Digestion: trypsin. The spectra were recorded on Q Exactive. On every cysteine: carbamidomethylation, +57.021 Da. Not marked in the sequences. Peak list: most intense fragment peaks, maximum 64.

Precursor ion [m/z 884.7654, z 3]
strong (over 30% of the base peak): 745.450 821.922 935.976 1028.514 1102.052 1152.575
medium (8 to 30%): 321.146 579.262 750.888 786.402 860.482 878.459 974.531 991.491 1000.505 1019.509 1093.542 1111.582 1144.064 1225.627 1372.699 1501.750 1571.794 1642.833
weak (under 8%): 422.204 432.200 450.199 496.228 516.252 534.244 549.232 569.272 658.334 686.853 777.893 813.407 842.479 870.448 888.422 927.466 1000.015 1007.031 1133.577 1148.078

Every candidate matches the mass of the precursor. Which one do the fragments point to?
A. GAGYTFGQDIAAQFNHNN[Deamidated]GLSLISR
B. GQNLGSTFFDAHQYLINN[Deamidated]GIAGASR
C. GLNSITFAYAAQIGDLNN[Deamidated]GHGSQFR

Option A. The b and y ions that match come to 19 for A, 0 for B and 0 for C.

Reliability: 0.98
Marked peaks: 1028.51 y19²⁺ | 1102.05 y20²⁺ | 1152.58 y21²⁺ | 821.92 y15²⁺ | 745.45 y7 | 935.98 y17²⁺ | 1225.63 y11 | 1372.70 y12 | 786.40 y14²⁺ | 1019.51 y19-H2O²⁺ | 974.53 y9 | 1571.79 y14 | 1093.54 y20-NH3²⁺ | 1642.83 y15 | 860.48 y8 | 1144.06 y21-NH3²⁺ | 878.46 y16²⁺ | 991.49 y18-NH3²⁺ | 1111.58 y10 | 750.89 y13²⁺ | 579.26 b6-H2O | 813.41 y15-NH3²⁺ | 422.20 a5 | 1000.02 y18²⁺ | 777.89 y14-NH3²⁺ | 686.85 y12²⁺ | 842.48 y8-H2O | 927.47 y17-NH3²⁺ | 450.20 b5